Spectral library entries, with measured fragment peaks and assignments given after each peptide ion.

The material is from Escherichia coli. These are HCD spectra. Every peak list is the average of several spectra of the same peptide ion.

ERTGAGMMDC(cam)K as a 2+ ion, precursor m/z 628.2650
101.071 8
101.108 9 imm K
102.055 2 a1
104.053 11 imm M
105.488 5
110.072 5
111.055 4
129.102 78 y1-H2O
130.086 15 y1-NH3
133.043 18 imm C(cam)
133.061 4
136.076 2
146.129 2
147.113 27 y1
157.133 12
159.076 2 int. TG
175.119 18
185.128 8
187.071 2
205.097 3
216.134 3
222.123 8
239.150 14
240.134 17
247.075 4 int. MD
247.144 3
251.114 2
257.160 8
264.134 3
269.124 7 b2-NH3
271.122 2
272.106 4
276.065 3 int. DC(cam)
286.151 6 b2
289.133 11 y2-H2O
290.116 10 y2-NH3
303.213 20
307.143 95 y2
352.162 2 b7(2+)
402.212 2
404.159 2 y3-H2O
420.224 4
422.170 12 y3
432.257 2
500.247 2
515.257 4 b5
553.210 7 y4
555.274 11
555.766 15
563.743 12 y10(2+)
564.273 7
572.278 7 b6
579.324 4
582.759 4
610.809 6
611.301 4
619.255 26 precursor-H2O(2+)
619.816 10
650.362 11
675.323 8 a7
685.306 2 b7-H2O
703.318 21 b7
741.269 5 y6
779.399 4
806.365 13 a8
820.341 4
834.358 15 b8
836.425 28
851.382 2
869.328 3 y8
877.402 10
931.373 7 b9-H2O
932.365 3 b9-NH3
949.385 100 b9
953.436 4
970.373 5 y9
999.487 72
1007.403 3
1018.402 4
1071.401 5
1081.414 3
1109.402 10
1127.556 25
ID confidence: high, 99%

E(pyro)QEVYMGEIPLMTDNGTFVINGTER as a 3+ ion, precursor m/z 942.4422
197.129 7
201.124 9 int. EV-CO
212.104 9 a2
213.161 4 int. VI
215.140 15 int. EI-CO
217.135 4
226.119 9
227.103 6
228.134 4 int. IN
229.119 6 int. EV
229.155 11
230.114 9
240.098 50 b2
242.150 7
243.134 6 int. EI
244.130 8
263.139 4 int. VY
267.116 6 int. YM-CO
270.182 8
284.125 5
286.140 4
295.111 7 int. YM
300.156 16 int. GEI
313.188 5
318.112 16 int. MGE
325.189 4
326.171 5
341.146 8 a3
341.221 5
342.186 9 int. PLM
344.183 10
352.116 9 b3-NH3
369.141 100 b3
397.208 7 int. GEIP
412.258 5
422.202 5
428.214 5
440.214 32 a4
443.234 5 int. PLMT
453.180 4
462.231 12 y4
468.210 94 b4
481.175 14 int. YMGE
558.260 13 y5-H2O
559.256 5 y5-H2O isotope
576.274 33 y5
631.274 45 b5
689.359 38 y6
751.389 9
774.370 11
788.429 27 y7
819.333 6 b7
866.413 5
873.929 13 y16-H2O(2+)
882.936 27 y16(2+)
926.502 6
935.497 33 y8
939.482 7 y17(2+)
949.462 4
967.470 10
1036.547 13 y9
1037.537 6 y9 isotope
1058.504 5
1076.522 6
1093.567 21 y10
1116.586 8
1190.589 6 y11-NH3
1207.611 20 y11
1226.610 12
1279.656 8
1280.641 5
1300.342 5
1308.639 8
1322.638 15 y12
1343.727 6
1405.670 8 y13-H2O
1423.684 32 y13
1536.721 5 y14-H2O
1554.733 20 y14
1557.773 12
1667.803 6 y15
1746.850 7 y16-H2O
1747.841 10 y16-NH3
1764.871 40 y16
ID confidence: high, 99%